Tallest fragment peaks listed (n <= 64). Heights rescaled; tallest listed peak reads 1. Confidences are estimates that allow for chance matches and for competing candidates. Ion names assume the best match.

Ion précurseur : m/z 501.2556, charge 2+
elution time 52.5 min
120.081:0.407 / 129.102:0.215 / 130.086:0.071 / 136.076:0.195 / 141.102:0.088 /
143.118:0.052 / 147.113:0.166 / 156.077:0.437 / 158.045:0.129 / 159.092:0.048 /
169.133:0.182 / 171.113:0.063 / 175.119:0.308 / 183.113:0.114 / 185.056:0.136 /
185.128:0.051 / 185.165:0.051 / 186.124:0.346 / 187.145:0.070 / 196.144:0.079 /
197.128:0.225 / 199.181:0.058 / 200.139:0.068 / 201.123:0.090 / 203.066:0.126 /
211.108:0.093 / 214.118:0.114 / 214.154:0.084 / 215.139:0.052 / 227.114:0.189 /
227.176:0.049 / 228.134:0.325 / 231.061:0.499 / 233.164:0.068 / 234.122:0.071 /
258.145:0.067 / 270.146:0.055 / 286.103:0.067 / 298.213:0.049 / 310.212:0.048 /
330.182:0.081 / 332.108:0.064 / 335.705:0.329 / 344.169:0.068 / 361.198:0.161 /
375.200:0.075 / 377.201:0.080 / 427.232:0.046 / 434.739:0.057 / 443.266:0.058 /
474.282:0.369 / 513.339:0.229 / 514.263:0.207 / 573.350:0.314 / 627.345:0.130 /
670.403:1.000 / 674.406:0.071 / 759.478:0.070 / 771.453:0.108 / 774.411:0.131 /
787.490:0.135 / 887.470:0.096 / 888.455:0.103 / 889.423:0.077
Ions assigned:
175.119: y(1)+
361.198: y(2)+
474.282: y(3)+
573.350: y(4)+
670.403: y(5)+
335.705: y(5)++
771.453: y(6)+
231.061: b(2)+
332.108: b(3)+
344.169: y(2)-NH3+
434.739: y(7)-H2O++
203.066: a(2)+
310.212: int(PVI)
159.092: immonium W
Leading candidate: DDTPVIWR (near certain)
Molecular formula: C45H68N12O14
Intensity explained: 36%
Backbone bonds with an ion: 6 of 7
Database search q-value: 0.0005
Observed mass: 1000.497 Da

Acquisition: Experimental condition: organism: Metallosphaera javensis and Candidatus Micrarchaeota ARM-1; material: whole cells; treatment: co-culture with symbiont ARM-1. Digestion was done with trypsin. Fragmentation: HCD; instrument: Orbitrap Exploris 480.